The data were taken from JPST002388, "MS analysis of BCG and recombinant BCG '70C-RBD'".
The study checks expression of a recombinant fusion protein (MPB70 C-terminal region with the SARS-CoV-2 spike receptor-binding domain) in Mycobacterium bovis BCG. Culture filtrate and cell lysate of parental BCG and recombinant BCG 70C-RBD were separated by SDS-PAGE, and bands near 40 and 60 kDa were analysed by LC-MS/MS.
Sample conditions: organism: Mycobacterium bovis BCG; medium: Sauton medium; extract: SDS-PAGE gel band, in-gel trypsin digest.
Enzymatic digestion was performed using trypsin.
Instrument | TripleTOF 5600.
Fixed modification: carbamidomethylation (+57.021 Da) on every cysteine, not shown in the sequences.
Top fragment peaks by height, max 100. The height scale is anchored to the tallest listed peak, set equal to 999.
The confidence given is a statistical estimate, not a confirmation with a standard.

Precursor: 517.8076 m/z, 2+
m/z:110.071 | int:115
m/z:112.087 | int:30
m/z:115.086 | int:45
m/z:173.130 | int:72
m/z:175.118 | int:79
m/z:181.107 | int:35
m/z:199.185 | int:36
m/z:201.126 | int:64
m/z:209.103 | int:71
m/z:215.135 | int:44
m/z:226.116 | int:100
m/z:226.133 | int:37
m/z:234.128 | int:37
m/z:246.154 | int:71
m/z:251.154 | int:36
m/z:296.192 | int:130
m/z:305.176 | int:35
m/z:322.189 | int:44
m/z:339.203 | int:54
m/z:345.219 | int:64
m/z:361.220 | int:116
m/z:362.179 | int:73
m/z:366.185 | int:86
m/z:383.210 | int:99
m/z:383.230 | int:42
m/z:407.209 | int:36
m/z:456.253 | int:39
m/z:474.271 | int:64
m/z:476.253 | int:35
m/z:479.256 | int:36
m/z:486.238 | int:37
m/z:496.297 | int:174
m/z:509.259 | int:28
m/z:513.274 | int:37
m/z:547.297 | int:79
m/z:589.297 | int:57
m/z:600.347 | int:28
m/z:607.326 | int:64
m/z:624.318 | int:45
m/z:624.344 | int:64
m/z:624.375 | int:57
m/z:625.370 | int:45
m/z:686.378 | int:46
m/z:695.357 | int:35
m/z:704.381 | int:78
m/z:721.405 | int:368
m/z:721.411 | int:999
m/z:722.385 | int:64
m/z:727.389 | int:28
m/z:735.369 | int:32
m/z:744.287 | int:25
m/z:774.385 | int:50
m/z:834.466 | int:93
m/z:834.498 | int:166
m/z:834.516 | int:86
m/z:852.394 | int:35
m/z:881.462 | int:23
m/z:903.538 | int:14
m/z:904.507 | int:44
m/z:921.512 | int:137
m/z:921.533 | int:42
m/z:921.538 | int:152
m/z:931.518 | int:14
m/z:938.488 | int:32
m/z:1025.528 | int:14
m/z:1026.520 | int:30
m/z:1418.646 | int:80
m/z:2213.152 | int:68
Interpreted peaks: 110.071 immonium H | 112.087 immonium R-17 | 173.130 a2 | 175.118 y1 | 181.107 int(HA-28) | 201.126 b2 | 209.103 int(HA) | 226.116 int(PQ) | 246.154 y2 | 296.192 b3-18 | 322.189 int(IHA) | 339.203 int(LPQ) | 366.185 y3-17 | 383.210 y3 | 496.297 y4 | 547.297 int(PQIHA) | 607.326 y5-17 | 704.381 y6-17 | 721.411 y6 | 834.498 y7 | 904.507 y8-17 | 921.533 y8
Interpretation: ISLPQIHAR
Probability: 0.99
Close rivals: none
Share of listed intensity explained: 51% | Backbone bonds with an ion: 7 of 8 | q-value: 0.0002 | Residues whose order the peaks leave open: P4-Q5